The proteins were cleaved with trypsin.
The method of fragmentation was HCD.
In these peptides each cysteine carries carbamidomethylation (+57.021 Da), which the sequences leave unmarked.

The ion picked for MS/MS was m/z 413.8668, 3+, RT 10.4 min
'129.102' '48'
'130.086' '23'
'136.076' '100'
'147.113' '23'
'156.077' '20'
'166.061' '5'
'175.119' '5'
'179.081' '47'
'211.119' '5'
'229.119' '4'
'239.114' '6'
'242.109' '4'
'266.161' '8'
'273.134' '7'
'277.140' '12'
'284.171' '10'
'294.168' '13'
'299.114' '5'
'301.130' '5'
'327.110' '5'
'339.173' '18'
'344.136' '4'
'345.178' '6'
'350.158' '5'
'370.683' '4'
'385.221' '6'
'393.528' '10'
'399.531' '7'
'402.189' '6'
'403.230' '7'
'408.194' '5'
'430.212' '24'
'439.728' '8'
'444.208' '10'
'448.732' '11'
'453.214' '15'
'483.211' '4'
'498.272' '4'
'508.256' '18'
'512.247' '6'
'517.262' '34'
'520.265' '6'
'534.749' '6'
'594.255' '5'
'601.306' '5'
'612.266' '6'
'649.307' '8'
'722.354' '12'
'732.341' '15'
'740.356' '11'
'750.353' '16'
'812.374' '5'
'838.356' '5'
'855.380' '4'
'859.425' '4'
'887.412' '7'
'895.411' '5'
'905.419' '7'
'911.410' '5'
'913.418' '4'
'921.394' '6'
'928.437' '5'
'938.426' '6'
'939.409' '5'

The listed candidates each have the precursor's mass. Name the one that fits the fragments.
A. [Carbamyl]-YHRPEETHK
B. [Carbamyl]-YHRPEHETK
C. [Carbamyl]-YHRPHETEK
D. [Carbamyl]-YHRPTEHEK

Answer A: [Carbamyl]-YHRPEETHK. Totals of matched b and y ions: 9 for A, 6 for B, 6 for C and 6 for D.

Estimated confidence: 99%
Fragment matches: 147.11 [y1 +K], 284.17 [y2 +H], 385.22 [y3 +T], 740.36 [y6 +PEE], 370.68 [y6(2+)], 448.73 [y7(2+) +R], 517.26 [y8(2+) +H], 345.18 [y8(3+)], 344.14 [b2 +[Carbamyl]-YH], 855.38 [b6], 129.10 [y1-H2O], 130.09 [y1-NH3], 266.16 [y2-H2O], 722.35 [y6-H2O], 439.73 [y7-H2O(2+)], 508.26 [y8-H2O(2+)], 483.21 [b3-NH3], 242.11 [b3-NH3(2+)], 838.36 [b6-NH3], 179.08 [a1], 408.19 [precursor-NH3(3+)], 211.12 [int(TH-CO)], 239.11 [int(TH)], 294.17 [int(HR)], 512.25 [int(RPEE)], 520.27 [int(HRPE)], 594.26 [int(PEETH)], 136.08 [imm. Y]